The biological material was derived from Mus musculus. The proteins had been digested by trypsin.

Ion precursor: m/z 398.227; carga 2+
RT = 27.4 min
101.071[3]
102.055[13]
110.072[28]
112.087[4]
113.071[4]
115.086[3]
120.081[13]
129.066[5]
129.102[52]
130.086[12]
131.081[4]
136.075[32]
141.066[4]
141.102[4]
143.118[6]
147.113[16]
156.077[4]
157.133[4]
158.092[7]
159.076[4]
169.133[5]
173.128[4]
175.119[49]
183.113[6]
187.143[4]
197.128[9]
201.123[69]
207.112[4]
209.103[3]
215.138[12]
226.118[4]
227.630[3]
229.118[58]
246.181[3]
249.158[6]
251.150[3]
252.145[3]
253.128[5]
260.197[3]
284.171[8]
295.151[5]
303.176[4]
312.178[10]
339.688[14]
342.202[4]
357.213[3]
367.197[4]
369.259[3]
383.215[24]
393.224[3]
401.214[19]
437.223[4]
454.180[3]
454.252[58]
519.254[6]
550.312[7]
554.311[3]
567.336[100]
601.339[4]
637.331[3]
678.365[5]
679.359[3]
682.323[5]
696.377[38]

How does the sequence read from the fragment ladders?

Precursor m/z 398.227, charge 2+, neutral mass 794.439 Da.

y fragments, read from the C-terminus, starting with one water and one proton (19.018):
y1 175.119: +156.101 = R
y2 312.178: +137.059 = H
y3 383.215: +71.037 = A
y4 454.252: +71.037 = A
y5 567.336: +113.084 = L/I
y6 696.377: +129.041 = E
MH+ exceeds the last y ion by 99.07, corresponding to V

Reading the b ions from the N-terminus, with a proton (1.007) as the start:
b2 229.118: +228.111 = a gap that fits D + L/I, or E + V, or M + P (order open)
b3 342.202: +113.084 = L/I

With a calculated mass of 794.440 Da, VELAAHR is the matched peptide. The mass differences alone cannot distinguish L from I.

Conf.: 0.99
Interpreted peaks: y1 175.119 | y2 312.178 | y3 383.215 | y4 454.252 | y4++ 227.630 | y5 567.336 | y5++ 284.171 | y6 696.377 | b2 229.118 | b3 342.202 | y1-NH3 158.092 | y2-NH3 295.151 | y4-NH3 437.223 | y5-NH3 550.312 | y6-H2O 678.365 | y6-H2O++ 339.688 | a2 201.123 | int(AH) 209.103 | int(LAAH) 393.224 | imm E 102.055 | imm H 110.072 | imm R-NH3 112.087